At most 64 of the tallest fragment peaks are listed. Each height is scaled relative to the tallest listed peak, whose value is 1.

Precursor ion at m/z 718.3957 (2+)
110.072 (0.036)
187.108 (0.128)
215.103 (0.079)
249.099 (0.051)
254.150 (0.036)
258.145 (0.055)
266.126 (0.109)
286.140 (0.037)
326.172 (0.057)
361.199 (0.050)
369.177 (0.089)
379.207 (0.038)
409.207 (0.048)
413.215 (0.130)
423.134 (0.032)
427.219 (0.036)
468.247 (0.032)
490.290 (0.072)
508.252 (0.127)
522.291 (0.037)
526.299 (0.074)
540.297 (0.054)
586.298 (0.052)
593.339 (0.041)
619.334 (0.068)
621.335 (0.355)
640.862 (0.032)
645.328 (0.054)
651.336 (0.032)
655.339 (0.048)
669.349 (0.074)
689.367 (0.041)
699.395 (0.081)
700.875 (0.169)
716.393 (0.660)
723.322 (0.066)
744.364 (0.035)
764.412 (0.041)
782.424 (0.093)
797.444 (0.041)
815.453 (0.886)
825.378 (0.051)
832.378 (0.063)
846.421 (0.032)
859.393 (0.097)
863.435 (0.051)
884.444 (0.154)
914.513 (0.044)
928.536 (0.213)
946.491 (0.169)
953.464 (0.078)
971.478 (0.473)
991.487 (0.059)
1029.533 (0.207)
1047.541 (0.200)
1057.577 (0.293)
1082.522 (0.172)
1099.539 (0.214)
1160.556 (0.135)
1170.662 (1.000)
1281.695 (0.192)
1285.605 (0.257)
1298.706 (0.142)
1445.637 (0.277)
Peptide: HQLEIPVETIEK 99%
PTMs: none; Theoretical neutral mass: 1434.7718 Da; Matched intensity: 51%; Backbone bonds with an ion: 8 of 11; Species: Toxoplasma gondii; Observed mass: 1434.777 Da
Fragment assignments: y4 = 490.29 | y5 +E = 619.33 | y7 +PV = 815.45 | y8 +I = 928.54 | y9 +E = 1057.58 | y10 +L = 1170.66 | y11 +Q = 1298.71 | b2 +HQ = 266.13 | b3 +L = 379.21 | b4 +E = 508.25 | b5 +I = 621.34 | b8 +PVE = 946.49 | b9 +T = 1047.54 | y2-H2O = 258.15 | y7-H2O = 797.44 | y11-NH3 = 1281.70 | y11-H2O++ = 640.86 | b2-NH3 = 249.10 | b3-H2O = 361.20 | b9-H2O = 1029.53 | a5 = 593.34 | PVE internal = 326.17 | PVET internal = 427.22 | PVETIE internal = 669.35 | imm H = 110.07

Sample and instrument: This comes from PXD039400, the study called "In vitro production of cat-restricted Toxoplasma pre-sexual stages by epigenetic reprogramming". The study's record names Homo sapiens and Toxoplasma gondii RH. The sample: strain: RH AP2XII-1 mAID / AP2XI-2 mAID; material: infected human foreskin fibroblast cells; genotype: AP2XII-1 and AP2XI-2 conditional double knockdown (auxin-inducible degron); treatment: indole-3-acetic acid (AP2 depletion); time: 48 h; medium: DMEM with 10% fetal bovine serum. The enzyme used for digestion was trypsin. Acquisition instrument: Q Exactive HF.